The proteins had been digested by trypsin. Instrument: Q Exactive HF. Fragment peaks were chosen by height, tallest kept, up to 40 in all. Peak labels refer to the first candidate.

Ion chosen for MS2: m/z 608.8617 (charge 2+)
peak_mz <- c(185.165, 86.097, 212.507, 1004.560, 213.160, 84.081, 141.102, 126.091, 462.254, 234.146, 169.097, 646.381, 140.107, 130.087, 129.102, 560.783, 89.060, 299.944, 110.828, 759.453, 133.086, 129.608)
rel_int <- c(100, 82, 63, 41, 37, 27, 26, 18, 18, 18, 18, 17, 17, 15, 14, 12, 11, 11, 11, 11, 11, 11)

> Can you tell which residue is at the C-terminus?
Lysine, K.

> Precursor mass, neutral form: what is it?
A neutral mass of 1215.709 Da follows from (m/z − 1.00728) × 2.

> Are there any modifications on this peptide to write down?
Yes. Present: propionylation on K7.

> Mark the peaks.
234.146 = y2, 462.254 = y4, 646.381 = y5, 759.453 = y6, 1004.560 = y9, 213.160 = b2, 129.102 = y1-H2O, 130.087 = y1-NH3, 185.165 = a2, 84.081 = imm. K-NH3, 86.097 = imm. L/I

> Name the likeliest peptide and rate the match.
1. VLSGTLK[+56.0262]LDSK | 90%

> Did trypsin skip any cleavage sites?
Zero.

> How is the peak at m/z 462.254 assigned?
The peak at m/z 462.254 belongs to y4, i.e. the last 4 residues (LDSK), charge 1+.

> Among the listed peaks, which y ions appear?
y2, y4, y5, y6 and y9.